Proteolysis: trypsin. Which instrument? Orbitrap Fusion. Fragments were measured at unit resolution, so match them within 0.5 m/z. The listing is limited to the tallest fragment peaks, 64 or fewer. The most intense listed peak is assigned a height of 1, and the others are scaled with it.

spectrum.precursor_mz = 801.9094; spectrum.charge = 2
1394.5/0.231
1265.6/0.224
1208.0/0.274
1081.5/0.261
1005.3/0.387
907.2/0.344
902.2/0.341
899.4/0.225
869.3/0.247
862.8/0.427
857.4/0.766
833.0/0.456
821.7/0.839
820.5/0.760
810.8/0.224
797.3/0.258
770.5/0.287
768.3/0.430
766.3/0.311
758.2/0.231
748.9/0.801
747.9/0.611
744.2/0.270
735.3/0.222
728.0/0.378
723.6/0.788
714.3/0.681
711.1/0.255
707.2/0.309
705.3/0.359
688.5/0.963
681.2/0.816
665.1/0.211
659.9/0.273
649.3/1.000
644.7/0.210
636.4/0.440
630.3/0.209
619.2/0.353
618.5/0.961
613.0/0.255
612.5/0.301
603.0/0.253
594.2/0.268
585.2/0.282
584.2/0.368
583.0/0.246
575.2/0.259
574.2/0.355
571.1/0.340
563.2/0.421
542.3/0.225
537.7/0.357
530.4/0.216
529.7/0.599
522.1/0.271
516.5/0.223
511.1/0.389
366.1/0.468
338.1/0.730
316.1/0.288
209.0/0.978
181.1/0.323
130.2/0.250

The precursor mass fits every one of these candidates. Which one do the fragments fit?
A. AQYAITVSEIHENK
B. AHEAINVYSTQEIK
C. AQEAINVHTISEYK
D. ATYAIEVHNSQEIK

B, that is, AHEAINVYSTQEIK.

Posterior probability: 0.99
Ion assignments:
618.5  y5
705.3  y6
1081.5  y9
1265.6  y11
1394.5  y12
766.3  y13++
209.0  b2
338.1  b3
522.1  b5
636.4  b6
735.3  b7
619.2  b6-NH3
181.1  a2